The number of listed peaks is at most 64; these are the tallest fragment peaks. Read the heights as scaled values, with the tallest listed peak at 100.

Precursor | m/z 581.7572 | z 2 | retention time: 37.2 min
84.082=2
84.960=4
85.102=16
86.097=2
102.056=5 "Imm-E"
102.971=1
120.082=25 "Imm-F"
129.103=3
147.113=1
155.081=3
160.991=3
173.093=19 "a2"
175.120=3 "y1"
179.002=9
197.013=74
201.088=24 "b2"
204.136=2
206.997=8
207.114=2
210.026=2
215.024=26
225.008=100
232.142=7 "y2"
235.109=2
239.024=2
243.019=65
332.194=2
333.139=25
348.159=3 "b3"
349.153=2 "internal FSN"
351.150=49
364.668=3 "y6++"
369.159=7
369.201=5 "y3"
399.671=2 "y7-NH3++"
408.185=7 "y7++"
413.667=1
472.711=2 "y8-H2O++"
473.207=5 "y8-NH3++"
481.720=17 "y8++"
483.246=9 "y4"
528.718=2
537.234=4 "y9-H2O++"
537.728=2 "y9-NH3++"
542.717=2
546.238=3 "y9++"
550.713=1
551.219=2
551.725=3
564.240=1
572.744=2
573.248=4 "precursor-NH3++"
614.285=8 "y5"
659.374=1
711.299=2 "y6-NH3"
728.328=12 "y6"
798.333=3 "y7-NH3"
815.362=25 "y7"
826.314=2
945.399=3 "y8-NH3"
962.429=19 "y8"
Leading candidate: AEFSNMNHGR, 99%
Mods: none; Theoretical neutral mass: 1161.4985 Da; Error: +1.1 ppm; Intensity explained: 34%; Bond coverage: 9 of 9; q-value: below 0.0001; Order not shown by the fragments: none

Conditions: Proteolysis was carried out with trypsin. Data were collected on Q Exactive.